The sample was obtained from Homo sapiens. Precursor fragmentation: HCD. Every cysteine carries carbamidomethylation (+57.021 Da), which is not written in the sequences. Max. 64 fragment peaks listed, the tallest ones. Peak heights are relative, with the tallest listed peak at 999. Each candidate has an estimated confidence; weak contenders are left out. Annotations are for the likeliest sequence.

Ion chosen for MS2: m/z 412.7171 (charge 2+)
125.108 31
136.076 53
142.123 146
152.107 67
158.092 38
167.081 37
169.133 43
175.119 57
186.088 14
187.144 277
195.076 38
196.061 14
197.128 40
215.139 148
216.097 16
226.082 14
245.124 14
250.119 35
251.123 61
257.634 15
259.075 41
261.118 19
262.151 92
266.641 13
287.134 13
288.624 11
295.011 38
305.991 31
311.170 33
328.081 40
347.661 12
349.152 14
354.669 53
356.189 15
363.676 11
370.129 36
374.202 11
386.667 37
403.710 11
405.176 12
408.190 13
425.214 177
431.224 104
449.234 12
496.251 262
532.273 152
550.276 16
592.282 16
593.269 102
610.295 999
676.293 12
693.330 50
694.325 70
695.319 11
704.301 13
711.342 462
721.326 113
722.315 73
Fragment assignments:
ion	m/z
imm(Y)	136.076
y1-NH3	158.092
y1	175.119
int NA	186.088
a2	187.144
b2-H2O	197.128
b2	215.139
int TN	216.097
y2-NH3	245.124
y2	262.151
int TNA	287.134
b3-H2O	311.170
y6-NH3^2	347.661
int NAY	349.152
parent-H2O^2	403.710
y3-NH3	408.190
y3	425.214
y4	496.251
y5-H2O	592.282
y5-NH3	593.269
y5	610.295
y6-H2O	693.330
y6	711.342
Proposed peptide: LTNAYSR
Confidence in the match: 0.99
Modifications: none
Chemical formula: C35H57N11O12
Theoretical neutral mass: 823.4188 Da
Mass error: +1.0 ppm
Intensity explained: 67%
Bonds covered: 6 of 6
Protein match: Chloride intracellular channel protein 4 (CLIC4, Q9Y696)
Residues: 221-227
Species: Homo sapiens
Observed mass: 823.420 Da